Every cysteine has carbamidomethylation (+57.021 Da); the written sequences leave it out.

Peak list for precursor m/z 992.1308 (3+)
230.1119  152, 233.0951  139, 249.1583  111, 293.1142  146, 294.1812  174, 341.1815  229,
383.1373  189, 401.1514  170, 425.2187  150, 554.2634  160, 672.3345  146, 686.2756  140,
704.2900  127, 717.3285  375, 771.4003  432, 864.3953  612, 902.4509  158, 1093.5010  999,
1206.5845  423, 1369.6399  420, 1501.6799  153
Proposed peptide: EMASVGEPDKLSMVMYLTQFYEMFK [very likely]
Molecular formula: C134H204N28O40S4 | Protein match: [F-actin]-monooxygenase MICAL3 (Mical3, Q8CJ19) | Position in protein: 600-624 | Species: Mus musculus | Stretches of unproven order: E1-E7, P8-M15, T18-Q19, F24-K25
Fragment annotation:
230.1119  152 = internal TQ, 233.0951  139 = a2, 249.1583  111 = unknown, 293.1142  146 = internal YE, 294.1812  174 = y2, 341.1815  229 = internal PDK,
383.1373  189 = unknown, 401.1514  170 = b4-H2O, 425.2187  150 = y3, 554.2634  160 = y4, 672.3345  146 = internal PDKLSM, 686.2756  140 = b7-H2O,
704.2900  127 = b7, 717.3285  375 = y5, 771.4003  432 = unknown, 864.3953  612 = y6, 902.4509  158 = unknown, 1093.5010  999 = y8,
1206.5845  423 = y9, 1369.6399  420 = y10, 1501.6799  153 = unknown

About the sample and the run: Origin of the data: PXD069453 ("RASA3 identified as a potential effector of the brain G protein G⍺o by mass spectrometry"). Species of origin: Mus musculus. Sample details: material: whole brain lysate immunoprecipitate; treatment: anti-Gαo IP, GTPγS; dose: 100 µM nucleotide; extract: gel plug in-gel tryptic digest. Protease for the digest: trypsin. Analysis was carried out on Q Exactive Plus.